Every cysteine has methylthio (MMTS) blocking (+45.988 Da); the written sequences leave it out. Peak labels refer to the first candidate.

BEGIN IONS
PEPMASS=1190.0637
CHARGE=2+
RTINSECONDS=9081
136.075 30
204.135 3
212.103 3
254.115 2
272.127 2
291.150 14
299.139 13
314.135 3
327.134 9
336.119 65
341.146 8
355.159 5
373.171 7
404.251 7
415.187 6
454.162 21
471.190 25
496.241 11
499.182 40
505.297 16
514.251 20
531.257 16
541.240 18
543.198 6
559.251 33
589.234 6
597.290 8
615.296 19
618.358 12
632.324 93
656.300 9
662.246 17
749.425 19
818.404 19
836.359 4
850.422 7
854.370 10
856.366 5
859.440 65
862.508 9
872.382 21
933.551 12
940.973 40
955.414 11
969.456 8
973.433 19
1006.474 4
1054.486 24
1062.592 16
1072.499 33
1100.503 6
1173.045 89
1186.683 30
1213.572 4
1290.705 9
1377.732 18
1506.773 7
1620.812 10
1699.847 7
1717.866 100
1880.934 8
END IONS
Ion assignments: 204.135 (y2 +GK) | 404.251 (y4 +LS) | 505.297 (y5 +T) | 749.425 (y7 +ML) | 862.508 (y8 +I) | 933.551 (y9 +A) | 1062.592 (y10 +E) | 1290.705 (y12 +DI) | 1377.732 (y13 +S) | 1506.773 (y14 +E) | 1620.812 (y15 +N) | 1717.866 (y16 +P) | 859.440 (y16++) | 1880.934 (y17 +Y) | 940.973 (y17++) | 336.119 (b3 +GDY) | 499.182 (b4 +Y) | 662.246 (b5 +Y) | 1699.847 (y16-H2O) | 850.422 (y16-H2O++) | 471.190 (a4) | 212.103 (internal-PN) | 299.139 (internal-YY-CO) | 327.134 (internal-YY) | 341.146 (internal-PNE) | 136.075 (imm(Y))
Hits:
1. GDYYYPNESDIEAIMLTLSGK (confidence 0.90)
Chemical formula: C106H159N23O37S; Error: +5.9 ppm; Share of listed intensity explained: 49%; Cleavages seen: 14 of 20; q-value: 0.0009; Source protein: AP180 N-terminal homology (ANTH) domain-containing protein (POCTA_138.1.T0260066, A0A8S1TK32); Residues: 60-80; Neutral mass: 2378.113 Da; Order taken from the database: G1-Y3, D10-I11, M15-L16, L18-S19, G20-K21

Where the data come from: Sample: Paramecium triaurelia. Recorded for this sample: strain: 51; material: whole cells; time: about 1.5 h before onset of autogamy; extract: anti-FLAG immunoprecipitation. Cleavage enzyme: trypsin. The instrument in this experiment was LTQ Orbitrap Elite.